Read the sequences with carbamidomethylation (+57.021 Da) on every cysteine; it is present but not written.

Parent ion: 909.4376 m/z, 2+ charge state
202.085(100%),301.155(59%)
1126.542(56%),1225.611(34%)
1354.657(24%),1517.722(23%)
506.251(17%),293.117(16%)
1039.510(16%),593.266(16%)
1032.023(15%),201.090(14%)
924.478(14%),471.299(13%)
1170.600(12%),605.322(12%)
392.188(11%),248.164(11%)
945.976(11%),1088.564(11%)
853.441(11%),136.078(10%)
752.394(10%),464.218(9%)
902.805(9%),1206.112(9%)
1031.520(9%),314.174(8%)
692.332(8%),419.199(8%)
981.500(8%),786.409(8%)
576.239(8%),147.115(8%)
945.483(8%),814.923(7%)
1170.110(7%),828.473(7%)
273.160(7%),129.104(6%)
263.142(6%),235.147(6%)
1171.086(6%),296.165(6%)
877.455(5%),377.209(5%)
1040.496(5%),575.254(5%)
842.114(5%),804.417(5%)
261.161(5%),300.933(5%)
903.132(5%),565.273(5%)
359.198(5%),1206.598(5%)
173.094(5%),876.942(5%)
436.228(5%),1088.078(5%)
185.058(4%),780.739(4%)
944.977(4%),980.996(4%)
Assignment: SNVYEVSDATFVEETK
Confidence: 99%
Chemical formula: C79H120N18O31
Mass error: +13.2 ppm
Taxon: Brochothrix thermosphacta
Order taken from the database: S1-N2
Fragment matches: 129.104 is y1-H2O | 136.078 is Y immonium | 147.115 is y1 | 173.094 is int. AT | 185.058 is b2-NH3 | 202.085 is b2 | 235.147 is int. VY-CO | 248.164 is y2 | 263.142 is int. VY | 273.160 is a3 | 293.117 is int. YE | 301.155 is b3 | 359.198 is y3-H2O | 377.209 is y3 | 392.188 is int. VYE | 436.228 is a4 | 464.218 is b4 | 506.251 is y4 | 565.273 is a5 | 575.254 is b5-H2O | 576.239 is b5-NH3 | 593.266 is b5 | 605.322 is y5 | 692.332 is b6 | 752.394 is y6 | 853.441 is y7 | 924.478 is y8 | 1039.510 is y9 | 1126.542 is y10 | 1225.611 is y11 | 1354.657 is y12 | 1517.722 is y13

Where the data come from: Conditions of this sample: material: bacterial cells; medium: meat simulation medium; time: exponential growth phase. Protease for the digest: trypsin. Acquisition details: instrument Q Exactive HF-X, fragmentation HCD.